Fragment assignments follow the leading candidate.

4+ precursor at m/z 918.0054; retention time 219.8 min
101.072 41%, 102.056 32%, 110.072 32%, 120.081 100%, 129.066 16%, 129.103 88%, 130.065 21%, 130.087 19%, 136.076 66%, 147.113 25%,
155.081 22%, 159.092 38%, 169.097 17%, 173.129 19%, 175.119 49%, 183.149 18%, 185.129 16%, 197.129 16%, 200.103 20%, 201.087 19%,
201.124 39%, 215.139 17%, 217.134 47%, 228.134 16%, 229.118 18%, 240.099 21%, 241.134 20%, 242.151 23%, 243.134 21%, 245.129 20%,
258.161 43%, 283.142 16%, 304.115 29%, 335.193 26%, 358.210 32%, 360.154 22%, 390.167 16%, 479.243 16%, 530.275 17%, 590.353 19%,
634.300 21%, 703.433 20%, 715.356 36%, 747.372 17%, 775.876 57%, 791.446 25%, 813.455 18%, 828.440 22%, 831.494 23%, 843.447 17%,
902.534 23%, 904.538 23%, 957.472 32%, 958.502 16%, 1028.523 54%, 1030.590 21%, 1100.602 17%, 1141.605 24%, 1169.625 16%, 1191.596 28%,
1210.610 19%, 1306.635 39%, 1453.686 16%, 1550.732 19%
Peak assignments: Imm-Q (101.072); Imm-E (102.056); y1-18 (129.103); y1-17 (130.087); y1 (147.113); y3-18^2 (159.092); b3^2 (201.124); y3 (335.193); b8^2 (479.243); b4 (530.275); y6 (590.353); y7 (703.433); b6 (715.356); b7 (828.440); y8 (831.494); y9 (902.534); b8 (957.472); b9 (1028.523); y10 (1030.590); b10 (1141.605); b11-18 (1210.610)
ID: MRLEGQLEALSLEASQALKEKAELQAQLAALSTK (90%)
Formula: C158H274N44O53S | Theoretical neutral mass: 3667.9819 Da | Precursor error: +2.9 ppm | Taxon: Homo sapiens | Observed mass: 3667.992 Da | Order taken from the database: M1-L3, G5-Q6, S11-L24, A29-L31, S32-T33

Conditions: Species: Homo sapiens. Experimental condition: strain: ZR-75-1; material: cultured breast cancer cells; health: breast carcinoma cell line; method: label-free LC-MS/MS, Q Exactive. The protease used was trypsin. Fragmentation used: HCD.